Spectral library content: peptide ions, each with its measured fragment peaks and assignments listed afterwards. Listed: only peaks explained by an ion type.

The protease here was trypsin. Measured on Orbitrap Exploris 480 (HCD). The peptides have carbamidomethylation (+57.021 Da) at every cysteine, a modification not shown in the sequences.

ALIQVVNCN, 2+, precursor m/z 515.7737
101.071 46 imm(Q)
133.044 51 imm(C(cam))
133.061 100 y1
157.134 68 a2
185.129 83 b2
275.081 71 y2-H2O
276.066 17 y2-NH3
293.092 83 y2
298.211 27 b3
327.204 11 int QVV
341.219 31 int IQV
374.153 22 int VNC
390.109 27 y3-NH3
407.135 51 y3
426.275 33 b4
489.182 15 y4-NH3
506.202 12 y4
508.315 12 b5-NH3
525.342 62 b5
624.411 25 b6
Probability correct: 0.99